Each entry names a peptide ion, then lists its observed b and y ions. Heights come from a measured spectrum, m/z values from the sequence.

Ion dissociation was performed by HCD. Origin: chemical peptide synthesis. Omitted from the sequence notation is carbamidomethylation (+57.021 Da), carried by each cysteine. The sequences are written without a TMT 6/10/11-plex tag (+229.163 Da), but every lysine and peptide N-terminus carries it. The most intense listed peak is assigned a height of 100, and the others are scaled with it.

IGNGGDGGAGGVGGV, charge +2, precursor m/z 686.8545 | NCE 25
118.086 13 y1
175.108 10 y2
232.129 37 y3
331.198 8 y4
388.219 13 y5
445.241 13 y6
630.321 7 y9
743.389 18 b6
857.431 22 b8
928.469 49 b9
985.490 22 b10
1042.511 100 b11
1141.580 39 b12

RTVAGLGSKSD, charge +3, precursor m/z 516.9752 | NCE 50
134.045 40 y1
193.639 60 b1++
221.077 50 y2
244.163 75 b2++
293.697 31 b3++
329.216 33 b4++
357.727 100 b5++
386.271 63 b1
414.269 25 b6++
442.779 40 b7++
486.295 12 b8++
487.319 20 b2
578.335 47 y3
586.387 22 b3
657.424 22 b4
665.367 40 y4
714.446 66 b5
722.388 91 y5
827.530 9 b6
835.472 10 y6
884.552 16 b7
892.494 9 y7
963.531 9 y8
971.584 26 b8
1163.647 2 y10

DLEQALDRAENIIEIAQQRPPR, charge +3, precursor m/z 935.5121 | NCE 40
175.119 100 y1
272.172 16 y2
345.197 95 b1
369.224 96 y3
458.281 45 b2
483.286 20 y8++
585.819 13 b8++
587.324 63 b3
604.349 17 y10++
685.859 30 b10++
715.382 49 b4
717.912 11 y12++
742.881 66 b11++
781.443 16 y6
786.419 73 b5
799.423 50 b12++
817.952 42 y14++
852.480 18 y7
855.965 31 b13++
896.003 59 y15++
920.486 98 b14++
965.564 22 y8
977.028 29 b15++
1012.547 15 b16++
1014.531 75 b7
1076.576 17 b17++
1094.607 14 y9
1140.605 18 b18++
1207.691 19 y10
1218.656 18 b19++
1230.670 18 y21++
1315.709 49 b21++
1320.775 14 y11

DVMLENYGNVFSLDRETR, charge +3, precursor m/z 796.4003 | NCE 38
175.119 42 y1
276.167 99 y2
281.159 100 y4++
338.672 4 y5++
345.197 51 b1
395.214 4 y6++
405.209 16 y3
438.730 4 y7++
444.266 34 b2
512.265 6 y8++
561.310 17 y4
561.799 5 y9++
575.306 62 b3
618.820 4 y10++
647.331 8 y11++
676.337 2 y5
688.390 51 b4
728.863 6 y12++
785.884 20 y13++
817.433 51 b5
850.405 7 y14++
876.453 4 y7
906.947 7 y15++
931.476 47 b6
972.468 8 y16++
991.996 8 b15++
1022.002 25 y17++
1023.522 4 y8
1056.517 15 b16++
1094.539 9 b7
1107.041 8 b17++
1151.560 7 b8
1265.603 9 b9
1293.655 2 y11
1364.672 2 b10
1826.883 1 b14

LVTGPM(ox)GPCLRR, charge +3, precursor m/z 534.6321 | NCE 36
175.119 63 y1
222.656 2 y3++
331.220 2 y2
343.254 30 b1
351.197 11 y5++
379.708 18 y6++
442.323 20 b2
444.304 1 y3
530.263 4 y9++
543.370 17 b3
580.787 4 y10++
600.392 100 b4
604.335 3 y4
630.321 8 y11++
701.388 5 y5
714.389 9 b11++
758.409 8 y6
844.480 2 b6
901.501 2 b7

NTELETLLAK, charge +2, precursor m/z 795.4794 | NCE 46
344.213 57 b1
376.276 39 y1
445.261 37 b2
447.313 37 y2
560.397 19 y3
574.303 100 b3
673.481 7 y4
687.387 38 b4
774.529 6 y5
816.430 55 b5
903.571 3 y6
917.478 29 b6
1016.655 1 y7
1030.562 5 b7
1143.646 1 b8

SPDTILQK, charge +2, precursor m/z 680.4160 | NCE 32
317.202 100 b1
376.276 38 y1
504.334 33 y2
522.319 8 y7++
529.282 72 b3
617.418 44 y3
630.330 18 b4
730.502 13 y4
743.414 26 b5
831.550 56 y5
856.498 21 b6
946.577 5 y6
984.556 15 b7
1043.630 77 y7

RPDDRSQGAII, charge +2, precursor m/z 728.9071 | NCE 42
132.102 7 y1
245.186 16 y2
386.271 72 b1
435.243 13 b5++
571.299 16 b8++
598.351 76 b3
606.818 32 b9++
663.360 39 b10++
713.378 57 b4
744.436 77 y7
859.463 100 y8
1071.543 78 y10

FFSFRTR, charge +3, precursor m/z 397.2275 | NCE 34
175.119 38 y1
216.638 2 y3++
276.167 29 y2
290.172 6 y4++
333.688 6 y5++
377.239 100 b1
407.222 25 y6++
432.268 2 y3
457.758 7 b5++
524.307 48 b2
579.336 3 y4
611.339 32 b3
666.368 7 y5
758.407 5 b4
813.437 8 y6